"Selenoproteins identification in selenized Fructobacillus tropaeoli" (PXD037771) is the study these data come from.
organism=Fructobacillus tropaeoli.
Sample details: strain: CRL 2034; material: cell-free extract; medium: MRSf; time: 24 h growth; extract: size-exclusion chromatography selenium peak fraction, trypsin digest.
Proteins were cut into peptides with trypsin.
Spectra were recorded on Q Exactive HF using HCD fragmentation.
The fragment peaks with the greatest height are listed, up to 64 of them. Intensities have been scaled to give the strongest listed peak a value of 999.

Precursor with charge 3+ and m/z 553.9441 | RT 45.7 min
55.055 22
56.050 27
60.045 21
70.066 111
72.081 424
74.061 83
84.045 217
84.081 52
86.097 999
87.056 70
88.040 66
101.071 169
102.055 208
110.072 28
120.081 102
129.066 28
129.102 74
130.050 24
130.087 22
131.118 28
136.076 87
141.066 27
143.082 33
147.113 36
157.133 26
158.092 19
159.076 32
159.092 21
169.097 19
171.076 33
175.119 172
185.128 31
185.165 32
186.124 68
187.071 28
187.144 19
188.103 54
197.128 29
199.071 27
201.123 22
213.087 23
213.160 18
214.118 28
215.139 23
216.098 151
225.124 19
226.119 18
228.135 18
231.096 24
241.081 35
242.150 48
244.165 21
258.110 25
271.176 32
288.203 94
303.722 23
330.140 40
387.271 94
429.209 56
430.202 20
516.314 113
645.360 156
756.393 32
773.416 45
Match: NTNVDTELQEEVIR
Estimated confidence: high, 99%
Monoisotopic mass: 1658.8111 Da
Precursor mass error: -0.4 ppm
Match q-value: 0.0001
From protein: DUF4044 domain-containing protein (FTRO_0012720, A0A3F3GX14)
Interpreted peaks: imm V = 72.081; imm T = 74.061; imm E-H2O = 84.045; imm L/I = 86.097; a1+ = 87.056; imm D = 88.040; imm Q = 101.071; imm E = 102.055; y1-NH3+ = 158.092; y1+ = 175.119; internal-VI-CO = 185.165; internal-NV-CO = 186.124; a2+ = 188.103; b2-NH3+ = 199.071; internal-TE-H2O = 213.087; internal-VI = 213.160; internal-NV = 214.118; b2+ = 216.098; internal-TE = 231.096; internal-LQ = 242.150; internal-QE = 258.110; y2-NH3+ = 271.176; y2+ = 288.203; b3+ = 330.140; y3+ = 387.271; b4+ = 429.209; y4+ = 516.314; y5+ = 645.360; y6-NH3+ = 756.393; y6+ = 773.416